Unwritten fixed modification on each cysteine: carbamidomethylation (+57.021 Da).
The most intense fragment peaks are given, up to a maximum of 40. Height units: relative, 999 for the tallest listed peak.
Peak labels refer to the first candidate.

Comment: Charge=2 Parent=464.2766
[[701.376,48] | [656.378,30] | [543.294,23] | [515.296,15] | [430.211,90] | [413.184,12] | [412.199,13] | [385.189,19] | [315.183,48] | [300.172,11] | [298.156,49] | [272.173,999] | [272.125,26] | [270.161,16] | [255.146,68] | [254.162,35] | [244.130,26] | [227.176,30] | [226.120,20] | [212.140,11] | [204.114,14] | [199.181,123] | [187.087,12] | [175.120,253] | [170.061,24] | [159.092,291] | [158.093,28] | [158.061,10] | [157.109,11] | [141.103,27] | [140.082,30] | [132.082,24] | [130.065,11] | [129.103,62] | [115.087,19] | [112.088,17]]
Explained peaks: 175.120 [y1]; 272.173 [y2]; 515.296 [y4]; 701.376 [y5]; 227.176 [b2]; 656.378 [b5]; 157.109 [y1-H2O]; 158.093 [y1-NH3]; 254.162 [y2-H2O]; 255.146 [y2-NH3]; 199.181 [a2]; 244.130 [internal KD]; 300.172 [internal LW]; 315.183 [internal WK]; 430.211 [internal WKD]; 543.294 [internal LWKD]; 112.088 [imm R-NH3]; 159.092 [imm W]
Rank 1: LLWKDPR
Reliability: highly likely
Could also be: n/a
Modified residues: none
Molecular formula: C44H70N12O10
Precursor mass error: +5.2 ppm
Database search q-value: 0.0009
Species: Homo sapiens

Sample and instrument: Taxonomy: Homo sapiens. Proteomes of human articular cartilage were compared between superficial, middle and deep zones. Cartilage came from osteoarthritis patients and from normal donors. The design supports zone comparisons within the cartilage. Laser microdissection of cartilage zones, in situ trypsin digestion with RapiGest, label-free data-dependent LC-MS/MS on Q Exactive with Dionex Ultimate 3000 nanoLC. Sample details: material: articular cartilage; extract: superficial zone. Proteolysis was carried out with trypsin. Instrument used: Q Exactive.